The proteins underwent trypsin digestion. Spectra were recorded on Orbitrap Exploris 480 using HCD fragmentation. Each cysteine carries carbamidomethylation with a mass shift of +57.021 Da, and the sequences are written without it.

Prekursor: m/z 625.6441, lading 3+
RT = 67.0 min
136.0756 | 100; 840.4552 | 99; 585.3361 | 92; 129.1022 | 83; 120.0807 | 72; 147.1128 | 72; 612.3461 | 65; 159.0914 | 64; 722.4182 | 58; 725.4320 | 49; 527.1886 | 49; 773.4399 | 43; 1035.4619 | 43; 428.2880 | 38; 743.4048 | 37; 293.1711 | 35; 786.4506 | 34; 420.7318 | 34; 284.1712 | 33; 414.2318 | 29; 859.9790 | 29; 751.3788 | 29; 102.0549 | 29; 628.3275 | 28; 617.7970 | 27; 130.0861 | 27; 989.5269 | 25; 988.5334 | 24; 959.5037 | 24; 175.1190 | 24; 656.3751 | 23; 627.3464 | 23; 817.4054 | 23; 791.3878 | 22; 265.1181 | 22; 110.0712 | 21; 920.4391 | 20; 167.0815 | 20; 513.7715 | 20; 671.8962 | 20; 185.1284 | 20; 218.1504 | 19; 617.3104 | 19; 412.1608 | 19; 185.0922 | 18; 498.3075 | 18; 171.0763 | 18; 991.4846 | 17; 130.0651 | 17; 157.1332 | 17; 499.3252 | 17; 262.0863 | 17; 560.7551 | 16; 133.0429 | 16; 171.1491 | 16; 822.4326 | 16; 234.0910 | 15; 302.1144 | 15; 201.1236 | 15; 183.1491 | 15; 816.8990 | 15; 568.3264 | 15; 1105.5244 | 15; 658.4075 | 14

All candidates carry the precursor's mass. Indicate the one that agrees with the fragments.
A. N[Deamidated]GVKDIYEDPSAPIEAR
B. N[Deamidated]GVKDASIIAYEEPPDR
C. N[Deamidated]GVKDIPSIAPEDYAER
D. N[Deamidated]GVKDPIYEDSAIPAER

A, peptide N[Deamidated]GVKDIYEDPSAPIEAR. The matched b and y ions number 11 for A, 1 for B, 2 for C and 5 for D.

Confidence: very likely
Annotated peaks: 136.0756 (imm. Y), 840.4552 (y8), 585.3361 (y5), 1035.4619 (b9), 743.4048 (y7), 293.1711 (y5 2+), 420.7318 (y8 2+), 102.0549 (imm. E), 628.3275 (b6), 175.1190 (y1), 656.3751 (y6), 791.3878 (b7), 920.4391 (b8)